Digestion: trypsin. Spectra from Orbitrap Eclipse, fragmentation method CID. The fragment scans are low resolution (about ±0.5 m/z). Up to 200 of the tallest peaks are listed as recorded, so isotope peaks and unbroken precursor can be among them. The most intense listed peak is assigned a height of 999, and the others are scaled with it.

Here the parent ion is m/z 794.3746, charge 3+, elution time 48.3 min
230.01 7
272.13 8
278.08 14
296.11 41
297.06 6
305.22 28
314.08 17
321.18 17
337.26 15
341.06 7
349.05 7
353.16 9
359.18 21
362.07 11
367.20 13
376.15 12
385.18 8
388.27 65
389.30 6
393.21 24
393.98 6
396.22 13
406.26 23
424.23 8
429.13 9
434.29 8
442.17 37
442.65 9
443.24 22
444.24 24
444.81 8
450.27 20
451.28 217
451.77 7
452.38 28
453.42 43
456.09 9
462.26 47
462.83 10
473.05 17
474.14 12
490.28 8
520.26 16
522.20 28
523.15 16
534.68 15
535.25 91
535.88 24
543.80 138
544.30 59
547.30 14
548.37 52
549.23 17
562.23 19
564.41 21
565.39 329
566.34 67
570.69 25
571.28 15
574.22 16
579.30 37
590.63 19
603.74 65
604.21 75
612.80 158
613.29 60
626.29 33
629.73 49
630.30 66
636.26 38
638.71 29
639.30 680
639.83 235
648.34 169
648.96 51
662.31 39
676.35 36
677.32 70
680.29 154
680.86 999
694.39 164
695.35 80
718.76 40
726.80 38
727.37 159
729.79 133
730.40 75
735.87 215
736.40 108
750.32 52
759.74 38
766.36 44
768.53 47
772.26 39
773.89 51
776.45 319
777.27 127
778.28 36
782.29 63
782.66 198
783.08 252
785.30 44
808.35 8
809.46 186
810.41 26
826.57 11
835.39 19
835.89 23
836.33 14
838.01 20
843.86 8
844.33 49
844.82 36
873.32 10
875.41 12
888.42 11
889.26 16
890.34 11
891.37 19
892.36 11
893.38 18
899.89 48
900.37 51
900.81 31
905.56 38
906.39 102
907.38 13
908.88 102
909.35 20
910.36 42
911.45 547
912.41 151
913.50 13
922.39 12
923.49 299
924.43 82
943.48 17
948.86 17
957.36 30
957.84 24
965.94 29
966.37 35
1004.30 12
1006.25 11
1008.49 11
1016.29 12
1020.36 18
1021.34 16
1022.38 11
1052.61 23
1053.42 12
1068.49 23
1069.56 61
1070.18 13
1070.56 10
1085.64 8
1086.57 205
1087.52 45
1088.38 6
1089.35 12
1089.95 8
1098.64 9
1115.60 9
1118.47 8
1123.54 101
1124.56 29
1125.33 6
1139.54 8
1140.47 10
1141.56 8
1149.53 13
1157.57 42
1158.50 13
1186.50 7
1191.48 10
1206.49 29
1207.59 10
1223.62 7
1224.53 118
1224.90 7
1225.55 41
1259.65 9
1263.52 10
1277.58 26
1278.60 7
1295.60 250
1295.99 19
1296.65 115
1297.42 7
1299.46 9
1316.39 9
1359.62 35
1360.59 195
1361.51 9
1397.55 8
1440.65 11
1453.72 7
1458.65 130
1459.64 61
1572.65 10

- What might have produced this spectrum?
  - [TMTpro]-TEC[Carbamidomethyl]TDPDTAYNDENK[TMTpro] (confidence 99%)

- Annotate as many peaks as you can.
  406.26 b1; 451.28 y1; 462.26 y5^2; 535.25 b2; 543.80 y6^2; 548.37 y2-NH3; 549.23 y2-NH3 iso1; 565.39 y2; 566.34 y2 iso1; 579.30 y7^2; 612.80 b8^2; 639.30 b9-H2O^2; 648.34 b9^2; 694.39 y3; 729.79 b10^2; 735.87 y10^2; 809.46 y4; 810.41 y4 iso1; 905.56 y5-H2O; 906.39 y5-NH3; 907.38 y5-NH3 iso1; 908.88 b13^2; 911.45 b5; 912.41 b5 iso1; 923.49 y5; 924.43 y5 iso1; 965.94 b14^2; 1069.56 y6-NH3; 1086.57 y6; 1087.52 y6 iso1; 1123.54 b7; 1124.56 b7 iso1; 1157.57 y7; 1158.50 y7 iso1; 1224.53 b8; 1277.58 b9-H2O; 1278.60 b9-H2O iso1; 1295.60 b9; 1458.65 b10; 1459.64 b10 iso1

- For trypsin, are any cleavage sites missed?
  Zero missed sites.

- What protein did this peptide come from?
  non-specific serine/threonine protein kinase (KY5_4129c, A0A291QCC8), residues 468 to 482.